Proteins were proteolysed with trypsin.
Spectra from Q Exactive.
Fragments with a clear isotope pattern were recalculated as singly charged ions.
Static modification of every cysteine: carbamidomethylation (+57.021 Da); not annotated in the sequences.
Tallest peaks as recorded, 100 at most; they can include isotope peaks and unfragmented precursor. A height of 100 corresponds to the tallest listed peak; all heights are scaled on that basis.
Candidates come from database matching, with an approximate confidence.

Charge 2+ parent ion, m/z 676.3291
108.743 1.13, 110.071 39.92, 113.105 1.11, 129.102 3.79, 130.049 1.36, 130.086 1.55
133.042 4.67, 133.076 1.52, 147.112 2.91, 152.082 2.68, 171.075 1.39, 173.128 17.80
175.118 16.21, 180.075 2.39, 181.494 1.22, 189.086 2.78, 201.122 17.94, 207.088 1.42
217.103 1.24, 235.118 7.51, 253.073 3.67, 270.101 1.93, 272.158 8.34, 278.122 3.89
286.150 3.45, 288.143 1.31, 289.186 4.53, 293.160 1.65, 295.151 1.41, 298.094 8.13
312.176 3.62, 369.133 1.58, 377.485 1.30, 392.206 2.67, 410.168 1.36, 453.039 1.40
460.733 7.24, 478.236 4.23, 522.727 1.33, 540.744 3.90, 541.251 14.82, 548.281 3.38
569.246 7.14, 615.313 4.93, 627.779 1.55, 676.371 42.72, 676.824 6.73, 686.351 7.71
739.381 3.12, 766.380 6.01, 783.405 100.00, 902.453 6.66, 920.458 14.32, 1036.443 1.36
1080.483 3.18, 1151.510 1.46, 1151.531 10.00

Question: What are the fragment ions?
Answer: 175.118 -> y1 +R | 312.176 -> y2 +H | 615.313 -> y5 +TTT | 686.351 -> y6 +A | 783.405 -> y7 +P | 392.206 -> y7++ | 920.458 -> y8 +H | 460.733 -> y8++ | 1080.483 -> y9 +C | 540.744 -> y9++ | 1151.531 -> y10 +A | 201.122 -> b2 +SL | 272.158 -> b3 +A | 569.246 -> b5 +CH | 295.151 -> y2-NH3 | 766.380 -> y7-NH3 | 902.453 -> y8-H2O | 173.128 -> a2 | 541.251 -> a5 | 235.118 -> int(HP) | 270.101 -> int(CH-CO) | 298.094 -> int(CH) | 369.133 -> int(ACH) | 110.071 -> imm(H) | 133.042 -> imm(C(cam))

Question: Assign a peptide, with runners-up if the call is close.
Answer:
1. SLACHPATTTHR (prob. 99%)

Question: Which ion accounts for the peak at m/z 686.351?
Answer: m/z 686.351 represents y6, namely the last 6 residues (ATTTHR), charge 1+.

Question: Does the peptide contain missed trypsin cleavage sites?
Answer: Missed sites: 0.

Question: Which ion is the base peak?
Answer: m/z 783.405 = y7; the last 7 residues (PATTTHR), charge 1+.

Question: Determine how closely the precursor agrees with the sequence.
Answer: Calculated m/z 676.3304 implies an error of -1.9 ppm.